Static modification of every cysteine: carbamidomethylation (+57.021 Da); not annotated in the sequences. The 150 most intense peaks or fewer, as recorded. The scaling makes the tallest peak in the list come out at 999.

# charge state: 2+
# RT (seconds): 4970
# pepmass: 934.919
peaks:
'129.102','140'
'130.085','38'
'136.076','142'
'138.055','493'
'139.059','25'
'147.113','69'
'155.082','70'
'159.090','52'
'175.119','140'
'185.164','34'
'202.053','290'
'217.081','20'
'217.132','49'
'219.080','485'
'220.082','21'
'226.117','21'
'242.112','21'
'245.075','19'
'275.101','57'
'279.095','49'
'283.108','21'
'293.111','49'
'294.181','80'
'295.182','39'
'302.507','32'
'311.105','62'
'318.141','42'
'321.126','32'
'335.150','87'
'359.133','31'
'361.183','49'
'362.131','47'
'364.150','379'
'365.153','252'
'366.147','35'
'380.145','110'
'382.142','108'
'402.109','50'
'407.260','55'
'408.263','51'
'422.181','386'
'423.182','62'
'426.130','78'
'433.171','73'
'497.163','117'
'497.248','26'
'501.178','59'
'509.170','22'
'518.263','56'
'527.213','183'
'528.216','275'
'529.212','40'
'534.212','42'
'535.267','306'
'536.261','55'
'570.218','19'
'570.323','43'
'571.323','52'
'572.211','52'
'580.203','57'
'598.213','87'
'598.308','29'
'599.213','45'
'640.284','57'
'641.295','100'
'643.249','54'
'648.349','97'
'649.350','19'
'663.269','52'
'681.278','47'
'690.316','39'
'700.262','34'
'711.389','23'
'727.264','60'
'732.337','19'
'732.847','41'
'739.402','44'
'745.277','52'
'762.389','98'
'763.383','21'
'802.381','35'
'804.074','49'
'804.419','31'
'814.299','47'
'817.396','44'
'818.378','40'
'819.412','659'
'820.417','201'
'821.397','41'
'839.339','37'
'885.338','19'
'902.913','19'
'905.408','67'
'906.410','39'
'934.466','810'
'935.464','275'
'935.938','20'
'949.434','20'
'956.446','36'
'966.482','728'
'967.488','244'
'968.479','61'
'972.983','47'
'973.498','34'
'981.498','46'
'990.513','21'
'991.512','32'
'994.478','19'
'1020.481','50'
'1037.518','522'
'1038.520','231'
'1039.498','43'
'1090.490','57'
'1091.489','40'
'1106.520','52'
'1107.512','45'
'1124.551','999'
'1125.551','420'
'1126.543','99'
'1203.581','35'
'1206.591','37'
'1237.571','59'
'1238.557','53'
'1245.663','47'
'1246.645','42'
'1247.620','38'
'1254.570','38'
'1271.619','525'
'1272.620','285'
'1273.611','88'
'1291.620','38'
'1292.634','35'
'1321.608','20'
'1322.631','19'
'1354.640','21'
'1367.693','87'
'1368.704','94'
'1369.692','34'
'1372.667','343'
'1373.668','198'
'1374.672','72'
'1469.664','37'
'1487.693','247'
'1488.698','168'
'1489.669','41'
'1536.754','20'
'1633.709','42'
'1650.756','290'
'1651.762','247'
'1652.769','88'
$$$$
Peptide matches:
1) AM[Oxidation]YDTFSAFGNILSCR 99%
PTMs: oxidation on M2
Elemental formula: C81H121N21O26S2
Share of listed intensity explained: 60%
Bond coverage: 14 of 15
Taxon: Nasonia vitripennis
Neutral mass: 1867.823 Da
Interpreted peaks: 136.076 = imm. Y, 155.082 = b2-CH4SO, 175.119 = y1, 217.081 = internal DT, 219.080 = b2, 220.082 = b2 isotope, 279.095 = internal YD, 283.108 = internal M[Oxidation]Y-CO, 311.105 = internal M[Oxidation]Y, 335.150 = y2, 362.131 = internal YDT-H2O, 364.150 = internal DTF, 380.145 = internal YDT, 382.142 = b3, 422.181 = y3, 423.182 = y3 isotope, 426.130 = internal M[Oxidation]YD, 433.171 = b4-CH4SO, 527.213 = internal YDTF, 535.267 = y4, 570.218 = a5, 580.203 = b5-H2O, 598.213 = b5, 599.213 = b5 isotope, 648.349 = y5, 649.350 = y5 isotope, 762.389 = y6, 802.381 = y7-NH3, 814.299 = b7-H2O, 819.412 = y7, 820.417 = y7 isotope, 885.338 = b8-H2O, 902.913 = parent-CH4SO++, 966.482 = y8, 967.488 = y8 isotope, 1037.518 = y9, 1038.520 = y9 isotope, 1124.551 = y10, 1125.551 = y10 isotope, 1271.619 = y11, 1272.620 = y11 isotope, 1372.667 = y12, 1373.668 = y12 isotope, 1374.672 = y12 2nd isotope, 1487.693 = y13, 1488.698 = y13 isotope, 1650.756 = y14, 1651.762 = y14 isotope, 1652.769 = y14 2nd isotope

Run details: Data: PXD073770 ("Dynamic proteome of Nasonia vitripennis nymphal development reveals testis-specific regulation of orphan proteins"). The sample was taken from Nasonia vitripennis. Proteins were digested with trypsin. For these measurements the instrument was Q Exactive HF.